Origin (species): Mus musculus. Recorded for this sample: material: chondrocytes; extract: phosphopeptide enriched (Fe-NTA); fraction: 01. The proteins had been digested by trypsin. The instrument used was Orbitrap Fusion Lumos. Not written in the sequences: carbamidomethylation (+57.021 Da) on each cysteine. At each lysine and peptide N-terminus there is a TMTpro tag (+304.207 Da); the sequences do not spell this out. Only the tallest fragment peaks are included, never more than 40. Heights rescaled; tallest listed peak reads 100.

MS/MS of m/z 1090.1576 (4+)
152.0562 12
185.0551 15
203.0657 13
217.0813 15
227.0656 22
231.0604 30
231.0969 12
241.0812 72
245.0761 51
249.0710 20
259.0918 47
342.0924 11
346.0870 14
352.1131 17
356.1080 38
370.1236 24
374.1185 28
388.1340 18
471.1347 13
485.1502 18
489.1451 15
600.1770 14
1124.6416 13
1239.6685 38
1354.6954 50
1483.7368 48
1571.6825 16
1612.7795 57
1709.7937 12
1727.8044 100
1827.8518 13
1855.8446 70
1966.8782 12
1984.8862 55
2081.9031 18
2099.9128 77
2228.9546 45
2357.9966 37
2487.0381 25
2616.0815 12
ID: KEEEDDEEDEEDEEEEEEEEDEDEEEDDDD (60%)
Precursor neutral mass: 4356.601 Da
Peak labels:
249.0710 → y(2)
1124.6416 → b(4)
1239.6685 → b(5)
1354.6954 → b(6)
1483.7368 → b(7)
1612.7795 → b(8)
1727.8044 → b(9)
231.0604 → y(2)-H2O
346.0870 → y(3)-H2O
1709.7937 → b(9)-H2O
356.1080 → int EED-H2O
370.1236 → int EEE-H2O
374.1185 → int EED
388.1340 → int EEE
489.1451 → int EEDD